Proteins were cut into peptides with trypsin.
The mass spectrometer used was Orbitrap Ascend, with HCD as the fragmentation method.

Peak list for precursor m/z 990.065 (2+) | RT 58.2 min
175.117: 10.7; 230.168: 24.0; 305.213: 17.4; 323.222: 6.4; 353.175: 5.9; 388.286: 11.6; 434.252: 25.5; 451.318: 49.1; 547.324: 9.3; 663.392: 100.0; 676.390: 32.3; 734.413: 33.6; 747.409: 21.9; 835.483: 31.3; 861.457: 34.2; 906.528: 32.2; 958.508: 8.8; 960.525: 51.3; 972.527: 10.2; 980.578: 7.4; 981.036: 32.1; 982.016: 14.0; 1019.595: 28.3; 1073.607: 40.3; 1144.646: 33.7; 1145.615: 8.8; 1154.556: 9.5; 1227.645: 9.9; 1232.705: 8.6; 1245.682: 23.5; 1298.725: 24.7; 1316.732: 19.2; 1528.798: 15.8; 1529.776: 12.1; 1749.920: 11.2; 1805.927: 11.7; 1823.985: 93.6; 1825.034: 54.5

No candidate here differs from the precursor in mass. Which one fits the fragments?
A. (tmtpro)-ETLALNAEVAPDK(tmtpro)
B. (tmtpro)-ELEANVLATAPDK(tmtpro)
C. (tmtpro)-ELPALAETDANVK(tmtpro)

B

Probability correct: 99%
Fragment annotation: 451.318 = y1; 663.392 = y3; 835.483 = y5; 906.528 = y6; 1019.595 = y7; 1232.705 = y9; 434.252 = b1; 676.390 = b3; 747.409 = b4; 861.457 = b5; 960.525 = b6; 1073.607 = b7; 1144.646 = b8; 1245.682 = b9; 1316.732 = b10; 1528.798 = b12; 1298.725 = b10-H2O; 981.036 = precursor-H2O 2+; 305.213 = tag ion